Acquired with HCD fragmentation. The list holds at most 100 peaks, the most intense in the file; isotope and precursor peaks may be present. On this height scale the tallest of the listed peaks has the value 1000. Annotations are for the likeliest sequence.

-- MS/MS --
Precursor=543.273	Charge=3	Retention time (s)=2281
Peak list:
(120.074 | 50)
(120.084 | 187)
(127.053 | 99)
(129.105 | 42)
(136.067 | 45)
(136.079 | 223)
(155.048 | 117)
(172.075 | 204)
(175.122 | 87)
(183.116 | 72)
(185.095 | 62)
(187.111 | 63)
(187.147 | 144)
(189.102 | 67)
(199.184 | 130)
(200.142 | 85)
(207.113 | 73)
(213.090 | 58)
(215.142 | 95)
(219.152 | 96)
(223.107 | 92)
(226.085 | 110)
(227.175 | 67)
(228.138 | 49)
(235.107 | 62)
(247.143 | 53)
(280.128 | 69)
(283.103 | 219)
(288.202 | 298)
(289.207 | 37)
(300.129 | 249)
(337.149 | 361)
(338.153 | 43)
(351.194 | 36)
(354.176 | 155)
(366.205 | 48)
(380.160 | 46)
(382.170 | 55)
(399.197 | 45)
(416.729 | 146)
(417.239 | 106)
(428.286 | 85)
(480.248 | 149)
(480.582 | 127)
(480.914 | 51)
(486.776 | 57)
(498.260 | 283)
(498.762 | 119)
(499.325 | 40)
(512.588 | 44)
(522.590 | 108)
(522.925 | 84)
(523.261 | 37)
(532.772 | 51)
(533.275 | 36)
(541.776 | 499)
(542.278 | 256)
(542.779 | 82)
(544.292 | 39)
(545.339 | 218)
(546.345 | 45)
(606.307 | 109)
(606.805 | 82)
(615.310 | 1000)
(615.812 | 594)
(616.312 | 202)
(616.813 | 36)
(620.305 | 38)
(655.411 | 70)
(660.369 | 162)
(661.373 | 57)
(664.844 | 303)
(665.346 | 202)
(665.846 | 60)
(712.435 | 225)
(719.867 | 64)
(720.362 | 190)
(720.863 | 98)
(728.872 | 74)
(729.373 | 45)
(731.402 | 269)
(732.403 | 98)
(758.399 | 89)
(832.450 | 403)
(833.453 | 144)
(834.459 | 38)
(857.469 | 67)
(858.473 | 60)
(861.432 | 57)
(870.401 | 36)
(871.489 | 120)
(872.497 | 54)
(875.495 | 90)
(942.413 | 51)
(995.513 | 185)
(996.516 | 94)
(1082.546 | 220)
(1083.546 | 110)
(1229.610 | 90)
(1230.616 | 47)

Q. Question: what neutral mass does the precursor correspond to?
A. M = (m/z − 1.00728) × 3 = 1626.797 Da.

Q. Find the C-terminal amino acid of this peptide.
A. Arginine, symbol R.

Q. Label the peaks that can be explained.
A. 207.113 = FS-CO internal; 235.107 = FS internal; 247.143 = VF internal; 283.103 = b3-NH3; 288.202 = y2; 289.207 = y2 13C; 300.129 = b3; 366.205 = y6++; 382.170 = b4-NH3; 399.197 = b4; 416.729 = y7++; 498.260 = y8++; 498.762 = y8++ 13C; 532.772 = y9-H2O++; 533.275 = y9-H2O++ 13C; 545.339 = y4; 546.345 = y4 13C; 606.307 = y10-H2O++; 606.805 = y10-H2O++ 13C; 615.310 = y10++; 615.812 = y10++ 13C; 616.312 = y10++ 13C2; 616.813 = y10++ 13C3; 660.369 = y5; 661.373 = y5 13C; 664.844 = y11++; 665.346 = y11++ 13C; 665.846 = y11++ 13C2; 719.867 = y12-H2O++; 720.362 = y12-NH3++; 720.863 = y12-NH3++ 13C; 728.872 = y12++; 729.373 = y12++ 13C; 731.402 = y6; 732.403 = y6 13C; 832.450 = y7; 833.453 = y7 13C; 834.459 = y7 13C2; 995.513 = y8; 996.516 = y8 13C; 1082.546 = y9; 1083.546 = y9 13C; 1229.610 = y10; 1230.616 = y10 13C

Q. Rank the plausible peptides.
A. GNQVFSYTADKEIR
Match confidence: 99%